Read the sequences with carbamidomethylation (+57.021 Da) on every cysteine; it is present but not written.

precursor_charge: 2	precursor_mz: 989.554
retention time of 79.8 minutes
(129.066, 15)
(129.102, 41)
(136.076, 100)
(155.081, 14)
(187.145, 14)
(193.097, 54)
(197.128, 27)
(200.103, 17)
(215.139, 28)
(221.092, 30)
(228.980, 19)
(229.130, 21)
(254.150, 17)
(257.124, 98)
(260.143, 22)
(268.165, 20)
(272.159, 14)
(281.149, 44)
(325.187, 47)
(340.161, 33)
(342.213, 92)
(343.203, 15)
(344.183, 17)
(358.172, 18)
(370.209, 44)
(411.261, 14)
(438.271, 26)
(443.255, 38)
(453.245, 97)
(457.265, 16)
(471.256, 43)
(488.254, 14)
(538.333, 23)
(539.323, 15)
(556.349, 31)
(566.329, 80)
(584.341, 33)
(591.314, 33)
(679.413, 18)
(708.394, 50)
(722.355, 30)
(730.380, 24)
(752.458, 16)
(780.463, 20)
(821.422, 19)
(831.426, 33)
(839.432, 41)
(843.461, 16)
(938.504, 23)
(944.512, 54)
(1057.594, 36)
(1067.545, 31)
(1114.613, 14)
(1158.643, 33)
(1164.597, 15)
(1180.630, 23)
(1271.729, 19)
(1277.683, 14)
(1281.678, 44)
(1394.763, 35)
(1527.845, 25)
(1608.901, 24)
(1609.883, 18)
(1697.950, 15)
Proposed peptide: GAAGITILTLEVMKELGYV, 99%
PTMs: none
Bonds covered: 14 of 18
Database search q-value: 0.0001
Precursor neutral mass: 1977.093 Da
Ion assignments: [(129.066, "b2"), (136.076, "immonium Y"), (187.145, "int. IT-CO"), (193.097, "int. GY-CO"), (197.128, "int. IT-H2O"), (200.103, "b3"), (215.139, "int. IT"), (221.092, "int. GY"), (229.130, "a4"), (254.150, "int. GIT-H2O"), (257.124, "b4"), (260.143, "int. MK"), (272.159, "int. GIT"), (281.149, "y2"), (342.213, "a5"), (344.183, "int. TLE"), (370.209, "b5"), (453.245, "b6-H2O"), (457.265, "int. LTLE"), (471.256, "b6"), (488.254, "int. EVMK"), (556.349, "a7"), (566.329, "b7-H2O"), (584.341, "b7"), (679.413, "b8-H2O"), (708.394, "y6"), (780.463, "b9-H2O"), (821.422, "y7-H2O"), (839.432, "y7"), (938.504, "y8"), (1067.545, "y9"), (1180.630, "y10"), (1281.678, "y11"), (1394.763, "y12"), (1527.845, "b15"), (1608.901, "y14"), (1697.950, "b17")]

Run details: The sample: organism: Metallosphaera javensis; material: whole cells; treatment: none (host monoculture). Digestion of the proteins employed trypsin. Note that the data were acquired on Orbitrap Exploris 480 with HCD fragmentation.